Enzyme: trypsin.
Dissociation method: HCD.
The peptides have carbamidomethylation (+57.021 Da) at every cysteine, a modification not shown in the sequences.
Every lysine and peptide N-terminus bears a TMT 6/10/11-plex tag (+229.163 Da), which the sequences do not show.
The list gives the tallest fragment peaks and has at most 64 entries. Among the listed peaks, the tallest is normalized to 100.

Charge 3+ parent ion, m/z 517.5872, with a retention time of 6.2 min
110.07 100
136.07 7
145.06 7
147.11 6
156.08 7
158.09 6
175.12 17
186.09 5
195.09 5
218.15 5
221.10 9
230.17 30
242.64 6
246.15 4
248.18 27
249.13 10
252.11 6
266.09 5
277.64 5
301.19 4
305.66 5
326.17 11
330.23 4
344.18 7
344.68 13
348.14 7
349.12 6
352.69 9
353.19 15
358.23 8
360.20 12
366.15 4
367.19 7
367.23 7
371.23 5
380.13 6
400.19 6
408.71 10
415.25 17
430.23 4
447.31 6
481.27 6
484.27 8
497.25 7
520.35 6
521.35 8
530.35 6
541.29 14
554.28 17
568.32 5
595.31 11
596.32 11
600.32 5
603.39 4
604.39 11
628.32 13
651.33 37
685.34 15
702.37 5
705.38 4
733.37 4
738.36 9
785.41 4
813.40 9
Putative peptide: QGS(-h2o)GSGQSPGHGQR
Match confidence: fair
Other contenders: QGSGS(-h2o)GQSPGHGQR [speculative]
Precursor neutral mass: 1549.740 Da
Annotation (best match): H immonium 110.07, internal GS 145.06, y1-NH3+ 158.09, y1+ 175.12, internal GQ 186.09, internal GH 195.09, cleaved tag 230.17, y4++ 249.13, internal GHG 252.11, y5++ 277.64, y6++ 326.17, a1+ 330.23, b1+ 358.23, y3+ 360.20, b2+ 415.25, b3+ 484.27, y4+ 497.25, b4+ 541.29, y5+ 554.28, a5+ 600.32, b5+ 628.32, y6+ 651.33, b6+ 685.34, y7+ 738.36, a7+ 785.41, b7+ 813.40